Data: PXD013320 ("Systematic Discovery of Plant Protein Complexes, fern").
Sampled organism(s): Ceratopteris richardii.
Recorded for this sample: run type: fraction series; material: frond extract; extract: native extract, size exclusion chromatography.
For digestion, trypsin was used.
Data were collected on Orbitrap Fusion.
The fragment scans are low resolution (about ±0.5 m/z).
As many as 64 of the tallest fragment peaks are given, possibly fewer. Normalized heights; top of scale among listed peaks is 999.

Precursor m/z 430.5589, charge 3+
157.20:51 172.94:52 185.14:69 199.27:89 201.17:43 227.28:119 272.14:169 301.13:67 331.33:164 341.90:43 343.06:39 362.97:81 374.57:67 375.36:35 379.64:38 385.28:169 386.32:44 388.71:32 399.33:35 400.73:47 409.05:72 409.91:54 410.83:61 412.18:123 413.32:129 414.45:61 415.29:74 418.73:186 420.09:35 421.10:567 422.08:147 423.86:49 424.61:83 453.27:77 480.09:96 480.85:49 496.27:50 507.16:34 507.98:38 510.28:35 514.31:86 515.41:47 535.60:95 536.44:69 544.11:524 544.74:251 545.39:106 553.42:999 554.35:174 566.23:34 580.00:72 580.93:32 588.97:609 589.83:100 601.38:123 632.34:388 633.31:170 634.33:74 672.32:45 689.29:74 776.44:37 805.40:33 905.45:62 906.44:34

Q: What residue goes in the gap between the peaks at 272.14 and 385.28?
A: The observed gap, 113.14, agrees with the residue mass of leucine or isoleucine (L/I), 113.08.

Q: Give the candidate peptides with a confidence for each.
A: LAYHGFSELPR, 0.99

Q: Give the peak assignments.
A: 272.14 is y2; 385.28 is y3; 514.31 is y4; 601.38 is y5; 805.40 is y7; 553.42 is y9(2+); 588.97 is y10(2+); 185.14 is b2; 689.29 is b6; 776.44 is b7; 388.71 is b7(2+); 905.45 is b8; 453.27 is b8(2+); 496.27 is y4-H2O; 424.61 is precursor-H2O(3+); 386.32 is y3 isotope; 906.44 is b8 isotope

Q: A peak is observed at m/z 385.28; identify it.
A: Identity of m/z 385.28: y3 - the last 3 residues (LPR), charge 1+.

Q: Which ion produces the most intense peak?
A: The peak at m/z 553.42 is y9(2+): the last 9 residues (YHGFSELPR), charge 2+.